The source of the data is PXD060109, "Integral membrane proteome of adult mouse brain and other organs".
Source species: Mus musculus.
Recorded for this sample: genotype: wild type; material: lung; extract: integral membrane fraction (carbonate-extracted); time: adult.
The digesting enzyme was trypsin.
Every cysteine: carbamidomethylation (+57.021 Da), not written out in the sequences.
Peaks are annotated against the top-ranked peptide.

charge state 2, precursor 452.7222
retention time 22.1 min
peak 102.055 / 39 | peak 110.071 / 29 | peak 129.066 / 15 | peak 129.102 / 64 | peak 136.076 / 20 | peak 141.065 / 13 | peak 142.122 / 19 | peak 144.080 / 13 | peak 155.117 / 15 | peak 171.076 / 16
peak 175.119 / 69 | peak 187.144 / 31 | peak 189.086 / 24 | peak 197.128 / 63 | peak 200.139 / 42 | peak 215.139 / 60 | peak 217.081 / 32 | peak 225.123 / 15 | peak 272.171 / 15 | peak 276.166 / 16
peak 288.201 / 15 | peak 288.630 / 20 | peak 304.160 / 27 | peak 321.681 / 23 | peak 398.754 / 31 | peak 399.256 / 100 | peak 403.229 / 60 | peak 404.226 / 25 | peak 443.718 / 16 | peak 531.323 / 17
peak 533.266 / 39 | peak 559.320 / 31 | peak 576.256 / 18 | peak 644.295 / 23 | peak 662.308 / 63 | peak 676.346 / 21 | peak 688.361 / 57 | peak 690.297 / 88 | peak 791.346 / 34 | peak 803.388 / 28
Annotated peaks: 175.12 y1, 304.16 y2, 403.23 y3, 559.32 y4, 688.36 y5, 803.39 y6, 217.08 b2, 189.09 a2, 443.72 parent-H2O 2+, 102.06 imm E
Leading candidate: TDEK(+27.99)VER, good
Modifications: formylation on K4 | Molecular formula: C36H61N11O16 | Monoisotopic mass: 903.4298 Da | Share of listed intensity explained: 28% | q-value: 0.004 | Protein: Microsomal glutathione S-transferase 1 (Mgst1, Q91VS7) | Stretches of unproven order: none